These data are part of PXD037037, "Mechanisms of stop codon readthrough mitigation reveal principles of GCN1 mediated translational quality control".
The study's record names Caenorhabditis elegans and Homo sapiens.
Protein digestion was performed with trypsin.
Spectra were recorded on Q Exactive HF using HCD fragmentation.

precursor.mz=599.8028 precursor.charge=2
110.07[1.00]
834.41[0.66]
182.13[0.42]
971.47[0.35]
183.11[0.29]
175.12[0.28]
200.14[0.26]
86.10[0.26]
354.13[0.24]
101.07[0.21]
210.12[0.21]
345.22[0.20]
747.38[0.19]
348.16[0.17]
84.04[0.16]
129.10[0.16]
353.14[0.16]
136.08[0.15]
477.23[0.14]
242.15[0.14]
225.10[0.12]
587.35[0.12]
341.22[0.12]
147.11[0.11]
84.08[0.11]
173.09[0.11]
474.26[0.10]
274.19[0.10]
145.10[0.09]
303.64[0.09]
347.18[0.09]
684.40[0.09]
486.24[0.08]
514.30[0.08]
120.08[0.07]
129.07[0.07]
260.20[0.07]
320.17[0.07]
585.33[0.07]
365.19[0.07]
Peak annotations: y1 (175.12), y3 (345.22), y4 (474.26), y5 (587.35), y6 (747.38), y7 (834.41), y8 (971.47), y8^2+ (486.24), b3 (365.19), y8-H2O^2+ (477.23), b2-H2O (210.12), b3-H2O (347.18), b3-NH3 (348.16), a1 (101.07), a2 (200.14), internal HS (225.10), imm(E-H2O) (84.04), imm(L/I) (86.10), imm(H) (110.07)
Sequence: QVHSC[+57.0215]LEGLR
How sure: 0.99
Close rivals: n/a
Elemental formula: C49H83N17O16S
Cleavages seen: 7 of 9
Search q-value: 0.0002
Organism: Homo sapiens
Residues the ladder does not order: Q1-V2, G8-L9